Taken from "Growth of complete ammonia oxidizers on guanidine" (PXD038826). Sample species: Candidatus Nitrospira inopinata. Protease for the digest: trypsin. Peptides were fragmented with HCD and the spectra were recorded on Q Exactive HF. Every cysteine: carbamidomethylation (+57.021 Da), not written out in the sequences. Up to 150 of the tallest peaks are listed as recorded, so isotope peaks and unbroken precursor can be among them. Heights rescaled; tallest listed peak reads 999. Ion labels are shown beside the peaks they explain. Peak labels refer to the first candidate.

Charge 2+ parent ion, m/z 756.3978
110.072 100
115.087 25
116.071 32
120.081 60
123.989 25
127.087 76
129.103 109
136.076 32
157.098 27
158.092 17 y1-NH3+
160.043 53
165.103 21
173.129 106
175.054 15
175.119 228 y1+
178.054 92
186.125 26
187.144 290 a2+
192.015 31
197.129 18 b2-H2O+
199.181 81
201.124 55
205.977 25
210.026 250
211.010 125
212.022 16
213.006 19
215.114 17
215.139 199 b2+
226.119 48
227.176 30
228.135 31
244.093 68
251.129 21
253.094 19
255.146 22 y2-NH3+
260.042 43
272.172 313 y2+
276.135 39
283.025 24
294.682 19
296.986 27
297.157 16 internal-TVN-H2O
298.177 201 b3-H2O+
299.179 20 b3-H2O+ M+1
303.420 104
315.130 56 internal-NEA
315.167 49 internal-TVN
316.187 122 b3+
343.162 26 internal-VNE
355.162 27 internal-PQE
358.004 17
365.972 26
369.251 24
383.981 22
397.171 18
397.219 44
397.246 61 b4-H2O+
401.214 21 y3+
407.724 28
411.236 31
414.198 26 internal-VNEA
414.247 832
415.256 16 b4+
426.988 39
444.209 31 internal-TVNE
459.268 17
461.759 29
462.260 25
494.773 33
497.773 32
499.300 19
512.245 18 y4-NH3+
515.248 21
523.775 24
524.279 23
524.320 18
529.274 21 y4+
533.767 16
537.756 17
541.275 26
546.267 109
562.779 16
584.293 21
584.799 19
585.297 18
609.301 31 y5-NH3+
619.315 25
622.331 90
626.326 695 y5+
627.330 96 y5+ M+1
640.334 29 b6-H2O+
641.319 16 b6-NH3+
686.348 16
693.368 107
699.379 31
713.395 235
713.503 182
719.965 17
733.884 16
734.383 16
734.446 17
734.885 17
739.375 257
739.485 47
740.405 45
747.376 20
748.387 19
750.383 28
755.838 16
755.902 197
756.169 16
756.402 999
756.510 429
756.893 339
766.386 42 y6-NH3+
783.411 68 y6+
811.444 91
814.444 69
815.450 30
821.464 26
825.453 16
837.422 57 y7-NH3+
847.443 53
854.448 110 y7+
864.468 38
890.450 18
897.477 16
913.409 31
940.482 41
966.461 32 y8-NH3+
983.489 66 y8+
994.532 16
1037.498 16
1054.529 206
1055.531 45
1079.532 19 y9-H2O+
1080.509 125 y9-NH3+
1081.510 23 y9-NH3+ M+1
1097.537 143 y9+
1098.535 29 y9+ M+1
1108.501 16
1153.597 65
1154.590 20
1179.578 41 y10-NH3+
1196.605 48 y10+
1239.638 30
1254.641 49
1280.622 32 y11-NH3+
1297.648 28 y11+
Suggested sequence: TLTVNEAR[Deamidated]PQEPR
P(correct): 90%
Modifications: citrullination on R8
Formula: C63H106N20O23
Precursor mass error: +4.7 ppm
Explained intensity: 32%
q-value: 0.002
Measured neutral mass: 1510.781 Da
Stretches of unproven order: T1-L2